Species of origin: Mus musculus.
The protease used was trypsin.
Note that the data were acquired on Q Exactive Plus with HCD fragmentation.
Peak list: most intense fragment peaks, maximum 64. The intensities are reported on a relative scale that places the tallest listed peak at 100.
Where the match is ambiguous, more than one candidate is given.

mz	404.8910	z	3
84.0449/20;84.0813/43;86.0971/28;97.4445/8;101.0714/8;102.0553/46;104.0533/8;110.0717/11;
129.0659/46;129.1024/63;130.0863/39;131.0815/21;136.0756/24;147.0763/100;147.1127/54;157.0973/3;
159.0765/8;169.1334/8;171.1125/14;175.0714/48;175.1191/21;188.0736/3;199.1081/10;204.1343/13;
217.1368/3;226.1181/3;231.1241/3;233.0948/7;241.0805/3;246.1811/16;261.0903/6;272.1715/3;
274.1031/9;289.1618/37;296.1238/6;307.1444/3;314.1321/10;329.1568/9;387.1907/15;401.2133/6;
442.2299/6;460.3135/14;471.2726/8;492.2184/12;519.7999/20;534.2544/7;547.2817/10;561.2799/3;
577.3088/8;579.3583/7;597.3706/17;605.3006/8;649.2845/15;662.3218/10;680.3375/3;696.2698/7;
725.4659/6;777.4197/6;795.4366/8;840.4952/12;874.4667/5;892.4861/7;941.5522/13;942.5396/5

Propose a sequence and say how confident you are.
SSPTDKHTLVK
Reliability: 99%

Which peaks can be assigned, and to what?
[(84.0813, "imm. K-NH3"), (86.0971, "imm. L/I"), (110.0717, "imm. H"), (129.1024, "y1-H2O"), (130.0863, "y1-NH3"), (147.0763, "a2"), (147.1127, "y1"), (175.0714, "b2"), (246.1811, "y2"), (296.1238, "int PTD-H2O"), (314.1321, "int PTD"), (442.2299, "int PTDK"), (460.3135, "y4"), (471.2726, "y8++"), (519.7999, "y9++"), (579.3583, "y5-H2O"), (597.3706, "y5"), (680.3375, "int PTDKHT"), (725.4659, "y6"), (840.4952, "y7")]